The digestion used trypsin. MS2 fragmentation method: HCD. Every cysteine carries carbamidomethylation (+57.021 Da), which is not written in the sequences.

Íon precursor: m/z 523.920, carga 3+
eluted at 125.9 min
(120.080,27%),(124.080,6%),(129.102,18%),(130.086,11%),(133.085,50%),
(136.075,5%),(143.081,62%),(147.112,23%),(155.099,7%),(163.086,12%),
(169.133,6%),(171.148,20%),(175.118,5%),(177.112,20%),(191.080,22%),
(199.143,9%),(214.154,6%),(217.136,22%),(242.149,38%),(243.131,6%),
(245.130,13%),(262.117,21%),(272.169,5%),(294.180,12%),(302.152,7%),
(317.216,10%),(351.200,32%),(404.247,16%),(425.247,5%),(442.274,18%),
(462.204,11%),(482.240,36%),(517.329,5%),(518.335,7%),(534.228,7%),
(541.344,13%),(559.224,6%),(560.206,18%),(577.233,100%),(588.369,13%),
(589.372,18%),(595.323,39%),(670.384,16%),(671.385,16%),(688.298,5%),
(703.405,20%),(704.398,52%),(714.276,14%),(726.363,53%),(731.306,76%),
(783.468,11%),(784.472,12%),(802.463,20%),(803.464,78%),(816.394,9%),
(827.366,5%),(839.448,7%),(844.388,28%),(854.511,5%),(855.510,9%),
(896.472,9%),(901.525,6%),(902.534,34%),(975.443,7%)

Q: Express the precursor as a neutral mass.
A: In daltons, 1568.738, from (m/z − 1.00728) × 3.

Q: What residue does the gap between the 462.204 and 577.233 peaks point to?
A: Spacing 115.029 -> aspartate (D), residue mass 115.027.

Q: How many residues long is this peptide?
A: Number of residues: 13.

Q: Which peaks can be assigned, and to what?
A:
147.112,y1 +K
294.180,y2 +F
351.200,y3 +G
482.240,y4 +M
595.323,y5 +L
726.363,y6 +M
839.448,y7 +L
896.472,y8 +G
462.204,b3 +[+43.0058]-RFD
577.233,b4 +D
731.306,b6 +PG
844.388,b7 +L
129.102,y1-H2O
130.086,y1-NH3
559.224,b4-H2O
560.206,b4-NH3
714.276,b6-NH3
827.366,b7-NH3
816.394,a7
217.136,internal-LM-CO
245.130,internal-LM
302.152,internal-GLM
120.080,Imm-F

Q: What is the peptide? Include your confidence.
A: [+43.0058]-RFDDPGLMLMGFK
Match confidence: 99%
Lower-ranked matches: n/a

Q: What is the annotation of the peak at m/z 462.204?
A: You are looking at b3 at m/z 462.204, which corresponds to the first 3 residues (RFD), charge 1+.

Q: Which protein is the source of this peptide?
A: X-ray repair cross-complementing protein 6 (XRCC6, P12956), residues 339 to 351.